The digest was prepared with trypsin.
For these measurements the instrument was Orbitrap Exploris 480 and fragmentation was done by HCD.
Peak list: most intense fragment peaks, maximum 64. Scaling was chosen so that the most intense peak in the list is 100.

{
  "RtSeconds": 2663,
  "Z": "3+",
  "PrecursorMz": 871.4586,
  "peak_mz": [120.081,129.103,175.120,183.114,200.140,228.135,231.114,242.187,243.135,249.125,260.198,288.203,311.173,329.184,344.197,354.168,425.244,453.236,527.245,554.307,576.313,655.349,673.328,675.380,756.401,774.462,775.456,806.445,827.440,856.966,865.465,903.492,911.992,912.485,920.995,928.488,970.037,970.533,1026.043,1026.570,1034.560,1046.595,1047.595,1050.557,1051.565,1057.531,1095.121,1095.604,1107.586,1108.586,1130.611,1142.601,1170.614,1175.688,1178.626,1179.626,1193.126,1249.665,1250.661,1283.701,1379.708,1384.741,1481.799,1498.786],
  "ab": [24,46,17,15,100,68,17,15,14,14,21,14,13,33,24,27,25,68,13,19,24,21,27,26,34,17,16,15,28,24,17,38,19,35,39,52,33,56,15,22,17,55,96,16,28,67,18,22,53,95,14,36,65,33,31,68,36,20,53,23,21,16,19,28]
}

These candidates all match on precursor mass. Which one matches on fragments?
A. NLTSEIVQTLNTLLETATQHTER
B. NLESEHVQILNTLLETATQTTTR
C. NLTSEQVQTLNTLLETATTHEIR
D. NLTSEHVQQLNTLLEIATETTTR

Best fit: C
The b and y ions that match come to 8 for A, 4 for B, 22 for C and 7 for D.

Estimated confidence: firm, 99%
Labelled peaks: 200.140 = a2 | 228.135 = b2 | 1057.531 = y9 | 1170.614 = y10 | 970.533 = y17(2+) | 928.488 = y8 | 920.995 = y16(2+) | 1193.126 = y21(2+) | 1142.601 = y20(2+) | 912.485 = y16-17(2+) | 756.401 = y6 | 329.184 = b3 | 1498.786 = y13 | 827.440 = y7 | 856.966 = y15(2+) | 1283.701 = y11 | 655.349 = y5 | 1249.665 = y22(2+) | 554.307 = y4 | 911.992 = y16-18(2+) | 175.120 = y1 | 1034.560 = y18(2+) | 1384.741 = y12 | 1026.043 = y18-17(2+) | 806.445 = y14(2+) | 243.135 = int(LE) | 288.203 = y2 | 311.173 = b3-18 | 527.245 = b5-18
Apparently also in the isolation window: FTLEAAGFEVVTAATGR, 2+, precursor 870.46. Ions: 249.125 = b2 | 576.313 = y6 | 675.380 = y7 | 903.492 = y9 | 1050.557 = y10 | 1107.586 = y11 | 1178.626 = y12